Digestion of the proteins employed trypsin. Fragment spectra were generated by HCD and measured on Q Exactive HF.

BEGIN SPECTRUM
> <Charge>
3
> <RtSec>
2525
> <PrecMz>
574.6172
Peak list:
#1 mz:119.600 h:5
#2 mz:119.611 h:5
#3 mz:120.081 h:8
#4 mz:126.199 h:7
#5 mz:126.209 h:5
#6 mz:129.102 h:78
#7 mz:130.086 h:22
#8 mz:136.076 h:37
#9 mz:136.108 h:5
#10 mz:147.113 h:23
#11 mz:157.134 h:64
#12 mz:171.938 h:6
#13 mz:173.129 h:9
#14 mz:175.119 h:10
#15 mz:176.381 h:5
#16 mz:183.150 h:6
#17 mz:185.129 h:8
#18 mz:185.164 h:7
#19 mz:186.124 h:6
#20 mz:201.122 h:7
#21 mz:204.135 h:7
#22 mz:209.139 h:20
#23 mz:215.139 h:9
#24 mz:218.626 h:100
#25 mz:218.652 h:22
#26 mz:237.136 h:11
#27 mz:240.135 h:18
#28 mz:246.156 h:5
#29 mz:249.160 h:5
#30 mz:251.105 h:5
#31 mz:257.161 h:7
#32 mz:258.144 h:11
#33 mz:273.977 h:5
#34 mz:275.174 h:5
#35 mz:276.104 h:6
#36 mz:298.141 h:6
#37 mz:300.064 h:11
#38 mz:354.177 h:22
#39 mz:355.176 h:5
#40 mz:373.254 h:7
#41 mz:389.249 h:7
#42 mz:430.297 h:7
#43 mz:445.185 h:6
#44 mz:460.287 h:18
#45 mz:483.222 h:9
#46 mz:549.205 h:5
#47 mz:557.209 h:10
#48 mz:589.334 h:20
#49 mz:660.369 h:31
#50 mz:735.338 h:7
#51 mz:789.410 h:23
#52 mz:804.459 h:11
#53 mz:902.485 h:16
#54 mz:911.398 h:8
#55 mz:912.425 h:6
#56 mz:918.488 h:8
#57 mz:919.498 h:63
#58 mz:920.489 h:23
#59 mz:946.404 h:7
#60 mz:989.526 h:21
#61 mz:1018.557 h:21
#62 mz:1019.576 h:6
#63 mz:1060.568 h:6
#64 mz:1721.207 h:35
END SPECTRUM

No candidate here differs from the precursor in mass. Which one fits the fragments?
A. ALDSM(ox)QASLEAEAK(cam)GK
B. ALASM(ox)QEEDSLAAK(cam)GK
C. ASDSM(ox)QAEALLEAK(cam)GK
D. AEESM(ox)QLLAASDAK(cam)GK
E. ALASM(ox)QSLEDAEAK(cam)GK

Select A (ALDSM(ox)QASLEAEAK(cam)GK). Matching b and y ions: 11 for A, 5 for B, 5 for C, 4 for D and 7 for E.

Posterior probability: 90%
Annotated peaks:
- y1-H2O, 129.102
- y1-NH3, 130.086
- y1, 147.113
- a2, 157.134
- b2, 185.129
- y2-H2O, 186.124
- y2, 204.135
- y3, 389.249
- y4, 460.287
- y5, 589.334
- y6, 660.369
- y7, 789.410
- y8, 902.485
- y9, 989.526
- y10, 1060.568